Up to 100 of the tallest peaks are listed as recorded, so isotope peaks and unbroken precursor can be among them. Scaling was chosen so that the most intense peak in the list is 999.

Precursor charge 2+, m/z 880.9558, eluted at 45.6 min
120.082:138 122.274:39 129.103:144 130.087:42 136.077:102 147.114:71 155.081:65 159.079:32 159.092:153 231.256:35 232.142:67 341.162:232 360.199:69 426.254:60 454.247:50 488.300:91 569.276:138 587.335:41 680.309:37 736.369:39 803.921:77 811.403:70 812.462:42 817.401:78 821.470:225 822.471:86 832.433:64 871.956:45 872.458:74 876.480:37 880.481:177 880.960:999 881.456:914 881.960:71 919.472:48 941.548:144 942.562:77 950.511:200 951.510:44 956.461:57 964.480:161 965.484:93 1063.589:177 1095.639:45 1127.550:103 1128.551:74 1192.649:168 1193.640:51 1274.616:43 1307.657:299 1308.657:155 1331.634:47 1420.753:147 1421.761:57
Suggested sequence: PGWLDELEGYIKQGR
Assignment confidence: 99%
Elemental formula: C80H121N21O24
Calculated mass: 1759.8893 Da
Mass error: +4.4 ppm
Share of listed intensity explained: 73%
Bond coverage: 11 of 14
Protein: Ferredoxin hydrogenase (DEACI_0833, A0A8S0WWC6)
Species: Acididesulfobacillus acetoxydans
Observed mass: 1759.897 Da
Fragment annotation: 232.142 [y2], 360.199 [y3], 488.300 [y4], 821.470 [y7], 950.511 [y8], 1063.589 [y9], 1192.649 [y10], 1307.657 [y11], 1420.753 [y12], 803.921 [y13++], 832.433 [y14++], 155.081 [b2], 341.162 [b3], 454.247 [b4], 569.276 [b5], 811.403 [b7], 680.309 [b6-H2O], 426.254 [a4], 871.956 [prec-H2O++], 872.458 [prec-NH3++], 880.960 [prec++], 136.077 [imm. Y], 159.092 [imm. W], 822.471 [y7 M+1], 881.456 [prec++ M+1], 881.960 [prec++ M+2], 951.510 [y8 M+1], 1308.657 [y11 M+1], 1421.761 [y12 M+1]

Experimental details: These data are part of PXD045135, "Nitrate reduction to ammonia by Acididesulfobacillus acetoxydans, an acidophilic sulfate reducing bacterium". This sample is of Acididesulfobacillus acetoxydans origin. Conditions of this sample: strain: DSM 29876; material: cells; medium: anoxic basal medium with glycerol and yeast extract; time: mid-exponential phase; treatment: sulfate as electron acceptor (20 mM sulfate). Proteolysis: trypsin. Instrument used: Orbitrap Exploris 480. Fragmentation used: HCD.